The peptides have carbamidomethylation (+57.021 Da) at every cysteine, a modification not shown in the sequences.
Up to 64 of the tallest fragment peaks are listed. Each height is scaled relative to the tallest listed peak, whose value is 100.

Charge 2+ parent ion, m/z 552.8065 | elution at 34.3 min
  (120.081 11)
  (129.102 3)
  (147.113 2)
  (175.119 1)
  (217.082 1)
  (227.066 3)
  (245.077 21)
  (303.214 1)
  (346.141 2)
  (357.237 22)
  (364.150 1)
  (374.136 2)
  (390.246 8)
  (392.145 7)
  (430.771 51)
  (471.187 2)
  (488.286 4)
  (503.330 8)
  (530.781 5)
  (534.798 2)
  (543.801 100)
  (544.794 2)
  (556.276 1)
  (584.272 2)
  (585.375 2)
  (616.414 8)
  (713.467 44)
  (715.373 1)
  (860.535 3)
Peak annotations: 147.113 is y1 +K; 303.214 is y2 +R; 390.246 is y3 +S; 503.330 is y4 +L; 616.414 is y5 +L; 713.467 is y6 +P; 357.237 is y6++; 860.535 is y7 +F; 430.771 is y7++; 488.286 is y8++ +D; 245.077 is b2 +ED; 392.145 is b3 +F; 715.373 is b6 +PLL; 129.102 is y1-H2O; 227.066 is b2-H2O; 374.136 is b3-H2O; 471.187 is b4-H2O; 584.272 is b5-H2O; 217.082 is a2; 364.150 is a3; 543.801 is parent-H2O++; 120.081 is immonium F
First choice: EDFPLLSRK
Confidence: almost certain, 99%
Competing matches: none close
PTMs: none; Molecular formula: C50H81N13O15; Calculated monoisotopic mass: 1103.5975 Da; Intensity explained: 95%; Observed mass: 1103.598 Da

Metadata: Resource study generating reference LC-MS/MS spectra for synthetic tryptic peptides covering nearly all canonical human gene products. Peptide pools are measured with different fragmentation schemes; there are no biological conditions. Conditions of this sample: run type: standard. Fragmentation by HCD. These are synthetic peptides, not a digest.